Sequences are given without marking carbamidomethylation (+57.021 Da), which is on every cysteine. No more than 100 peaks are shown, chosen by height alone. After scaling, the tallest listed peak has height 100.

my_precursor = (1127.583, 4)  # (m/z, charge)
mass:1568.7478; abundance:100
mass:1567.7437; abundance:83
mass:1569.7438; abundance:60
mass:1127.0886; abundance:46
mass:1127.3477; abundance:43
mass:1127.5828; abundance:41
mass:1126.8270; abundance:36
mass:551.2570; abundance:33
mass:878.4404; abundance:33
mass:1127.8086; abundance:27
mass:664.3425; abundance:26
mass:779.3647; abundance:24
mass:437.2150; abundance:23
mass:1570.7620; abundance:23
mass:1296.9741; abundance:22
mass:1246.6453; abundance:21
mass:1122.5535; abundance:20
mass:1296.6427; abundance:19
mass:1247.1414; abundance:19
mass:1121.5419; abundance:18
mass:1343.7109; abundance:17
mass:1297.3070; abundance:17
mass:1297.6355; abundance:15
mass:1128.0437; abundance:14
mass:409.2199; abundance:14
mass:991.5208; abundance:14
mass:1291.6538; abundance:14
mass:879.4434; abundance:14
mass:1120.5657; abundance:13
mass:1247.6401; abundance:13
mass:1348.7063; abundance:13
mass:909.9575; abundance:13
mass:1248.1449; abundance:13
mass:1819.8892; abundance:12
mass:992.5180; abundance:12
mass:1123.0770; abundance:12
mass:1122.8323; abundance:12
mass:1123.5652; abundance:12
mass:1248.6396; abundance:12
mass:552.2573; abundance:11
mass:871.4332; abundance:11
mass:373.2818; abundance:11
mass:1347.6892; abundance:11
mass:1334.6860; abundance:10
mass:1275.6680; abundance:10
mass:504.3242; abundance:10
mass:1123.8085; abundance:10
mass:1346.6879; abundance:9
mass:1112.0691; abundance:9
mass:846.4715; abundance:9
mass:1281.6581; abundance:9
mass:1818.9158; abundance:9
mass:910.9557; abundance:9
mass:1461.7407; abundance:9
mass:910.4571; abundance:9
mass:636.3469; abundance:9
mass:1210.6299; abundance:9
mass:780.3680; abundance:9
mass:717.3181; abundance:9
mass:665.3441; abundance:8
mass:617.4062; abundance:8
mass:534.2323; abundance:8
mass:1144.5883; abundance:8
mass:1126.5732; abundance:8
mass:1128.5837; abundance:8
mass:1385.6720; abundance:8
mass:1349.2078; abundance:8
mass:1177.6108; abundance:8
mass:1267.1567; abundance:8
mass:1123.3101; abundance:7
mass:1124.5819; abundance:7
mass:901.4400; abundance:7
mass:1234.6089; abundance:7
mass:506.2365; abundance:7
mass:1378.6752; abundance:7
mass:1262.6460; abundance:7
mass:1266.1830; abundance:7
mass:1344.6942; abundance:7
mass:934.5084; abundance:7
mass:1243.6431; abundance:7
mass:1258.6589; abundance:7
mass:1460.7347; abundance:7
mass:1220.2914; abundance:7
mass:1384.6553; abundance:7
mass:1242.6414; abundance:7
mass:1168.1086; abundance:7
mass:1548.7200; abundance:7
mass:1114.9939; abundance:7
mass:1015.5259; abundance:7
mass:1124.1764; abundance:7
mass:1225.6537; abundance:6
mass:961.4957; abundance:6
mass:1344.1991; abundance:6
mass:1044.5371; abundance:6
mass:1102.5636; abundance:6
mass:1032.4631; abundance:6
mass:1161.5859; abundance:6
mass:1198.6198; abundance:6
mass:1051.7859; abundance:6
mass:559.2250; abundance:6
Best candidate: no confident match

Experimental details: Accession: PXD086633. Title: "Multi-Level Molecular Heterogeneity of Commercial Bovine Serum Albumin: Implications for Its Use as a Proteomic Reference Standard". The sample was prepared from Bos taurus. Conditions of this sample: material: commercial serum albumin preparation; commercial source: Merck-Sigma; extract: reduced, carbamidomethylated, trypsin digest. Digestion enzyme: trypsin. Peptides were fragmented with HCD and the spectra were recorded on Q Exactive.